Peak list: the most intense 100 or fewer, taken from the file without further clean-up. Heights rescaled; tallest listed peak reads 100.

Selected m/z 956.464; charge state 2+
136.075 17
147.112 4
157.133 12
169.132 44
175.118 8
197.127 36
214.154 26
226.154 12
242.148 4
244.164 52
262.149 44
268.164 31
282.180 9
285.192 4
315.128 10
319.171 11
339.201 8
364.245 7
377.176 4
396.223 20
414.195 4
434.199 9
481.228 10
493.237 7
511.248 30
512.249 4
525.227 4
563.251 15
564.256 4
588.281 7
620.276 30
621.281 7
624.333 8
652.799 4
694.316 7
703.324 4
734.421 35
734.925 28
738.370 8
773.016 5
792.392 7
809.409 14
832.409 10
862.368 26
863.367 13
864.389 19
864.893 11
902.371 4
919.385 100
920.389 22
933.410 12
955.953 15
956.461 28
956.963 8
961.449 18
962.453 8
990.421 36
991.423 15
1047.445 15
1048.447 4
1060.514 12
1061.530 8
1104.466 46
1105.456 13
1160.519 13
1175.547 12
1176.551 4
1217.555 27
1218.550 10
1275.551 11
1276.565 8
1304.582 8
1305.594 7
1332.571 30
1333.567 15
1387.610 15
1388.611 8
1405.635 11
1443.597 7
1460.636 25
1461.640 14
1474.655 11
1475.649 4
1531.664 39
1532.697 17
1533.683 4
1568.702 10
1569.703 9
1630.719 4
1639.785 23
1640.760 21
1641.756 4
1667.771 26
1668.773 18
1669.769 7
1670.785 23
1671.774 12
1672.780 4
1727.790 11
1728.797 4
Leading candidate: AIPVAQDLNAPSDWDSRG 0.99
Modifications: none; Elemental formula: C82H126N24O29; Matched intensity: 43%; Cleavages seen: 12 of 17; Taxon: Homo sapiens; Neutral mass: 1910.913 Da; Residues whose order the peaks leave open: A1-I2, P11-D13, S16-G18
Annotation: 157.133 (a2), 268.164 (PVA internal), 282.180 (b3), 315.128 (AQD internal), 319.171 (y3), 396.223 (PVAQ internal), 414.195 (VAQD internal), 434.199 (y4), 511.248 (PVAQD internal), 512.249 (PVAQD internal isotope), 620.276 (y5), 621.281 (y5 isotope), 624.333 (PVAQDL internal), 864.389 (y16++), 864.893 (y16++ isotope), 902.371 (y8-NH3), 919.385 (y8), 920.389 (y8 isotope), 956.461 (precursor++), 956.963 (precursor++ isotope), 990.421 (y9), 991.423 (y9 isotope), 1104.466 (y10), 1217.555 (y11), 1218.550 (y11 isotope), 1332.571 (y12), 1333.567 (y12 isotope), 1443.597 (y13-NH3), 1460.636 (y13), 1461.640 (y13 isotope), 1531.664 (y14), 1630.719 (y15), 1727.790 (y16), 1728.797 (y16 isotope)

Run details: Species: Homo sapiens. Experimental condition: material: urine; method: MStern blot, Q Exactive, 75 min gradient, DDA. Fragmentation technique: HCD.